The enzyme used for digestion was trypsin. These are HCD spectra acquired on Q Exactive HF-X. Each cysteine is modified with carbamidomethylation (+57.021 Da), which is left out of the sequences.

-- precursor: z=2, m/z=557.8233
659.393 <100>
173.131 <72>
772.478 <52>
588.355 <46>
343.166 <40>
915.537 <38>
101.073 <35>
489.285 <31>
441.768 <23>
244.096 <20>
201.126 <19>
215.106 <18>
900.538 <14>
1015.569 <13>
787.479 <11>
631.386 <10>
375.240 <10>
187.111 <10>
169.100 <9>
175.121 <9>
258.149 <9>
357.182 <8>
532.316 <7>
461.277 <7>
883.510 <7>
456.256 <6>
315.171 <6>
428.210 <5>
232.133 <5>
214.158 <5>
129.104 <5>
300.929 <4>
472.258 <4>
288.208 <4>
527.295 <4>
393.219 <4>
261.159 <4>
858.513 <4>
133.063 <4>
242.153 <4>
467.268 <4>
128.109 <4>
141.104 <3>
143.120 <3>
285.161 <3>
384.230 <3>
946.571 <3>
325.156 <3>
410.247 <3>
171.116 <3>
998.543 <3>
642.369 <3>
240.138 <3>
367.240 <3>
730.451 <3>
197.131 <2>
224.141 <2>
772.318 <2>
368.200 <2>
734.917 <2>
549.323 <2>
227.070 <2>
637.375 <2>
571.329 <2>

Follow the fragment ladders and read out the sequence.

The neutral mass calculated from the precursor m/z 557.8233 and charge 2+ is 1113.632 Da.

y ladder from the C-terminus, baseline water + proton = 19.018:
y1 175.121: +156.103 = R
y2 288.208: +113.087 = L/I
y3 375.240: +87.032 = S
y4 489.285: +114.045 = N
y5 588.355: +99.070 = V
y6 659.393: +71.038 = A
y7 772.478: +113.085 = L/I
y8 900.538: +128.060 = Q
y9 1015.569: +115.031 = D
Beyond the last y ion, up to the whole peptide (MH+): 99.07 = V

Stepping through the b ions from the N-terminus, beginning from a proton (1.007):
b2 215.106: +214.099 = a gap that fits D + V (order open)
b3 343.166: +128.060 = Q
b4 456.256: +113.090 = L/I
b5 527.295: +71.039 = A

The matched peptide reads VDQLAVNSIR and has a calculated mass of 1113.614 Da. The masses do not tell L from I, so that choice is not read from the ladders.

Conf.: 0.99
Assigned peaks:
101.073 imm. Q
143.120 internal AV-CO
171.116 internal AV
173.131 internal SI-CO
175.121 y1
187.111 a2
201.126 internal SI
214.158 internal QL-CO
215.106 b2
242.153 internal QL
244.096 internal DQ
285.161 internal AVN
288.208 y2
315.171 a3
325.156 b3-H2O
343.166 b3
357.182 internal DQL
375.240 y3
441.768 y8-H2O^2
456.256 b4
472.258 y4-NH3
489.285 y4
527.295 b5
571.329 y5-NH3
588.355 y5
642.369 y6-NH3
659.393 y6
772.478 y7
883.510 y8-NH3
900.538 y8
998.543 y9-NH3
1015.569 y9